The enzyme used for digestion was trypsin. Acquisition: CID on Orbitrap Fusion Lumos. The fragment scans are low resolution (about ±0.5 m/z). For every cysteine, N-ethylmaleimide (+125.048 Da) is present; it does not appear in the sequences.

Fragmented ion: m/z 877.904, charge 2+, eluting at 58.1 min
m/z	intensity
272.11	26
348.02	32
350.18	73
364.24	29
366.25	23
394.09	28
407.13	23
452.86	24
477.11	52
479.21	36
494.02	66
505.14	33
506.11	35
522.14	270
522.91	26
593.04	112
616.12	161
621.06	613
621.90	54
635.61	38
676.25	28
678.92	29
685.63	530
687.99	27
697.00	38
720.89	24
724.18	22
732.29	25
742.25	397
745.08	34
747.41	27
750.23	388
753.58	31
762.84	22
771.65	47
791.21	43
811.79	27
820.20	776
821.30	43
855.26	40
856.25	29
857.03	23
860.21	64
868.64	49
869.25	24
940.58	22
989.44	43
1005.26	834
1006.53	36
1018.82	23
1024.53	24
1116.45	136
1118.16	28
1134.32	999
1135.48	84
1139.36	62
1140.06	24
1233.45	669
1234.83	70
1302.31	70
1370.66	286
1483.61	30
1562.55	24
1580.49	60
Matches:
#1 DGVLHVEPYEYYDR, high
Calculated mass: 1753.7948 Da
Bond coverage: 10 of 13
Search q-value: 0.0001
Order not shown by the fragments: G2-V3, P8-Y9, Y12-D13
Annotation: 522.14: b5, 616.12: y4, 621.06: b6, 621.90: b6 isotope, 685.63: y10(2+), 732.29: b7-18, 742.25: y11(2+), 745.08: y5, 750.23: b7, 820.20: y13(2+), 1005.26: y7, 1116.45: y8-18, 1134.32: y8, 1135.48: y8 isotope, 1139.36: b10, 1233.45: y9, 1302.31: b11, 1370.66: y10, 1483.61: y11, 1562.55: b13-18, 1580.49: b13